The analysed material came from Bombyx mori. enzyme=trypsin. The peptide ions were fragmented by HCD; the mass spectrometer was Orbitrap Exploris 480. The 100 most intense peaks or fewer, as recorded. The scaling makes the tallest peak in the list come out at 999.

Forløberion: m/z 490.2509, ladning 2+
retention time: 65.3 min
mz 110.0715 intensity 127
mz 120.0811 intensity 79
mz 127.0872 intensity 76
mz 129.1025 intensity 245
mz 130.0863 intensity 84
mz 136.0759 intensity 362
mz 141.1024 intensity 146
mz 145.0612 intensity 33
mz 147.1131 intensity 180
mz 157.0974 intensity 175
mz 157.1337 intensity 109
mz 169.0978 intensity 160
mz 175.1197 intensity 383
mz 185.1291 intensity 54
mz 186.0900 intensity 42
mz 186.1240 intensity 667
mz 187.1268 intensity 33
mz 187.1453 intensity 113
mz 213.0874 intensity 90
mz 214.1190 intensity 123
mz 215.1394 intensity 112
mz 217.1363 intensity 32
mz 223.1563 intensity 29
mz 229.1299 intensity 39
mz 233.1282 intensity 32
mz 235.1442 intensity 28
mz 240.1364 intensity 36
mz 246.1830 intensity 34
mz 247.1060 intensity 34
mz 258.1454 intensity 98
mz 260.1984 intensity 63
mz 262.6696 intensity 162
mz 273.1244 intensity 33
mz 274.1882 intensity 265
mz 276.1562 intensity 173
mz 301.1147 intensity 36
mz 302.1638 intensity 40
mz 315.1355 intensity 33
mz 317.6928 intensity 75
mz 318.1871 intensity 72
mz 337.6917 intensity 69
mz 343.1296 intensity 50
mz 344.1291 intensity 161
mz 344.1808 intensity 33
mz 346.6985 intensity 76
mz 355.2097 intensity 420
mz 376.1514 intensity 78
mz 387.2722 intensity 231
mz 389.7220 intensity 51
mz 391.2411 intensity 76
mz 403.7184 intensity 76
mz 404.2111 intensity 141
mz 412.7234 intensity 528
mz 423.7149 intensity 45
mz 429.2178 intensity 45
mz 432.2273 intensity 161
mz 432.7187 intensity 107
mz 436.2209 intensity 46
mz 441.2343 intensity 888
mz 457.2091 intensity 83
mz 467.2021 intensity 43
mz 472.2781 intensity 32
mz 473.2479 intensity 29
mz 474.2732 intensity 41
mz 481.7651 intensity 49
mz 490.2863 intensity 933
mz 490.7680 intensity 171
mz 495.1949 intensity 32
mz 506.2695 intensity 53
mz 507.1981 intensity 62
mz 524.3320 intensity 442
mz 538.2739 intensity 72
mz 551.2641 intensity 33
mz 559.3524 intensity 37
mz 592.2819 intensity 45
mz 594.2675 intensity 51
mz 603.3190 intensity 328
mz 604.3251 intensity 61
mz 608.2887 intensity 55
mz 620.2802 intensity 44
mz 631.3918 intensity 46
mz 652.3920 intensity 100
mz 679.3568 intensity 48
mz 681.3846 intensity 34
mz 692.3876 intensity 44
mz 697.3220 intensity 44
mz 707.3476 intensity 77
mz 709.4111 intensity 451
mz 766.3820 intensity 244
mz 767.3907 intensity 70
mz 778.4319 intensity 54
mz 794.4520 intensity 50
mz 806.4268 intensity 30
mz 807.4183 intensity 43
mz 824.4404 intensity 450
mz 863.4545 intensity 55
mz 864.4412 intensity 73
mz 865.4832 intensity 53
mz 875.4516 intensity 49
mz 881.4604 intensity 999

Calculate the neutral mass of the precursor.
It is 978.487 Da, since (m/z − 1.00728) × 2 gives that value.

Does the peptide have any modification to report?
No.

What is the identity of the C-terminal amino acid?
Lysine [K].

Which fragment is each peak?
- 147.11: y1 +K
- 260.20: y2 +L
- 391.24: y3 +M
- 506.27: y4 +D
- 603.32: y5 +P
- 302.16: y5++
- 766.38: y6 +Y
- 214.12: b2 +NV
- 129.10: y1-H2O
- 130.09: y1-NH3
- 457.21: b4-NH3
- 186.12: a2
- 136.08: Y immonium
- 187.13: a2 13C
- 604.33: y5 13C
- 767.39: y6 13C

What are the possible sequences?
NVYPDMLK
Match confidence: very high, 99%

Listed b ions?
b2.

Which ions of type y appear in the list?
y1, y2, y3, y4, y5 and y6.

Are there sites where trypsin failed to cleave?
No.

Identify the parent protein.
glutathione transferase (692631, Q7Z1E3), residues 124 to 131.